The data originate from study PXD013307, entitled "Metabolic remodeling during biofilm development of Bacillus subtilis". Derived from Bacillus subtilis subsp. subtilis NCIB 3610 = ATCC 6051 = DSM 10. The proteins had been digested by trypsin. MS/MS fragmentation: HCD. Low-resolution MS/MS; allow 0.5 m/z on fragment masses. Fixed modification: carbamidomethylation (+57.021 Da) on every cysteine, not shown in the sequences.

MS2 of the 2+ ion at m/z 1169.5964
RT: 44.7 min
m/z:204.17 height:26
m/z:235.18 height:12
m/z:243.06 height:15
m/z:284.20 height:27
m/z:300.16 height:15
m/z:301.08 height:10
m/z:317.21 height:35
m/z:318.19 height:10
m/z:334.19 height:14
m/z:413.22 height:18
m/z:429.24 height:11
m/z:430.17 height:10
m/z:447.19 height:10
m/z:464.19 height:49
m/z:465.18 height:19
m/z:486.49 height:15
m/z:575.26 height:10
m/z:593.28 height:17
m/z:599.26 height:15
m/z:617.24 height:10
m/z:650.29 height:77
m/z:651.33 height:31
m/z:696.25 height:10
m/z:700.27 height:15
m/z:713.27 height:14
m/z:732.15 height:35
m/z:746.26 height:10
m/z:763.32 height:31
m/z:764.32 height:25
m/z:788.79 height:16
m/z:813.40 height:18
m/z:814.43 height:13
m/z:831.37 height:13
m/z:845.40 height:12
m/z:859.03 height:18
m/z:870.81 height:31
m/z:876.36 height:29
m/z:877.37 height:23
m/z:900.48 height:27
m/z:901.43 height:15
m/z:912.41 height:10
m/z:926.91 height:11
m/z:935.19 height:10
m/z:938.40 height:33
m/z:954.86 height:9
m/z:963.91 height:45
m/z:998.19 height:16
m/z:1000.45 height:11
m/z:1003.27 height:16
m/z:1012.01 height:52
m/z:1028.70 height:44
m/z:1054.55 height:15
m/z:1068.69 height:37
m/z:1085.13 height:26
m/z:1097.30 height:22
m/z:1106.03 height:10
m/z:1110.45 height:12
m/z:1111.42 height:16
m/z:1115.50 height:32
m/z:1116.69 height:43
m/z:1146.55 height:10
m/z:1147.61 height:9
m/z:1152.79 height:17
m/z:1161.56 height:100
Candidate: GLIEGENYPHLSQHIGEFLGK, probability 99%
PTMs: none
Calculated mass: 2337.1753 Da
Precursor mass error: +1.2 ppm
Cleavages seen: 15 of 20
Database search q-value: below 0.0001
Protein's organism: Bacillus subtilis
Measured neutral mass: 2337.178 Da
Residues the ladder does not order: G1-I3, P9-H10, S12-Q13, G20-K21
Peak labels:
| m/z | ion |
|---|---|
| 204.17 | y2 |
| 284.20 | b3 |
| 300.16 | y3-NH3 |
| 317.21 | y3 |
| 413.22 | b4 |
| 447.19 | y4-NH3 |
| 464.19 | y4 |
| 465.18 | y4 isotope |
| 575.26 | y5-H2O |
| 593.28 | y5 |
| 599.26 | b6 |
| 650.29 | y6 |
| 651.33 | y6 isotope |
| 696.25 | b7-NH3 |
| 713.27 | b7 |
| 732.15 | y13^2 |
| 763.32 | y7 |
| 813.40 | y14^2 |
| 870.81 | y15^2 |
| 876.36 | b8 |
| 900.48 | y8 |
| 901.43 | y8 isotope |
| 935.19 | y16^2 |
| 963.91 | y17^2 |
| 1110.45 | b10 |
| 1115.50 | y10 |
| 1161.56 | precursor-NH3^2 |